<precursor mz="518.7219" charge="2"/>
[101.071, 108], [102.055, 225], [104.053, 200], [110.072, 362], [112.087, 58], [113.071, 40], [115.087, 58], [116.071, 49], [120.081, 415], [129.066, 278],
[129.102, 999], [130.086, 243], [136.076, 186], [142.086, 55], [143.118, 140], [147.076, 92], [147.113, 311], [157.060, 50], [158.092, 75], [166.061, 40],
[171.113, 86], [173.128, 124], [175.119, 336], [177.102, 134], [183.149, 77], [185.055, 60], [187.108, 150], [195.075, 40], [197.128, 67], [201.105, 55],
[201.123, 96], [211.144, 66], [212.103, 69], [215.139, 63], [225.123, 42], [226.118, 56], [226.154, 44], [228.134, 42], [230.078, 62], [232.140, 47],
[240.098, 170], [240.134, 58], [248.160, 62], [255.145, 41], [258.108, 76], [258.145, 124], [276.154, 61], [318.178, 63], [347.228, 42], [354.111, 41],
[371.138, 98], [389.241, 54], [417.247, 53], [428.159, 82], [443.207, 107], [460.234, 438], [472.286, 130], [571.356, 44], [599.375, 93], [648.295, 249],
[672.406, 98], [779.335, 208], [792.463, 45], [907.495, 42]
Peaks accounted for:
101.071	immonium Q
102.055	a1+
104.053	immonium M
112.087	immonium R-NH3
158.092	y1-NH3+
175.119	y1+
232.140	y2+
240.098	b2-H2O+
258.108	b2+
371.138	b3-H2O+
428.159	b4-H2O+
443.207	y4-NH3+
460.234	y4+
648.295	y6+
779.335	y7+
Best hit: EQMGMPMGR [99%]
Modifications: none
Calculated monoisotopic mass: 1035.4300 Da
Precursor error: -0.7 ppm
Matched intensity: 30%
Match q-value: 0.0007
Neutral mass: 1035.429 Da
Stretches of unproven order: E1-Q2, G4-M5, P6-M7

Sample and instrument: This one is from Homo sapiens. Sample details: material: cells; health: clear cell renal cell carcinoma; treatment: anti-PAX8 pull-down. Digestion: trypsin. The instrument in this experiment was Q Exactive; ions were fragmented by HCD.